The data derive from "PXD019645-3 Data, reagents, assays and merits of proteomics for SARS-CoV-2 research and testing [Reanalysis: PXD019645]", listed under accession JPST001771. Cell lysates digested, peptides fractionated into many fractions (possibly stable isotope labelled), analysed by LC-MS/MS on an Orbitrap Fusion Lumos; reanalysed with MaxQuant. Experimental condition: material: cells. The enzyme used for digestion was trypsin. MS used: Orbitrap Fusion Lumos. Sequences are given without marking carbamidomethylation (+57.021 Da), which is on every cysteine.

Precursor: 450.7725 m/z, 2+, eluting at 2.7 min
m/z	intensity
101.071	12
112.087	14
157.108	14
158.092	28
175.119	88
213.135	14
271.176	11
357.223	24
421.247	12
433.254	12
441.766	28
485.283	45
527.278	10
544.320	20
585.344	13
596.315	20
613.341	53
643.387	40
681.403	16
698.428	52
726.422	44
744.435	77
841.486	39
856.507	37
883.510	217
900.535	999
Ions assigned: 101.071 = Imm-Q | 112.087 = Imm-R-NH3 | 157.108 = y1-H2O | 158.092 = y1-NH3 | 175.119 = y1 | 271.176 = y2-NH3 | 357.223 = b3 | 441.766 = parent-H2O²⁺ | 485.283 = b4 | 544.320 = y4 | 585.344 = a5 | 596.315 = b5-NH3 | 613.341 = b5 | 643.387 = y5 | 698.428 = a6 | 726.422 = b6 | 744.435 = y6 | 900.535 = parent
Call: RTVQQLR - firm, 99%
Mods: none | Elemental formula: C37H69N15O11 | Intensity explained: 82% | Bond coverage: 6 of 6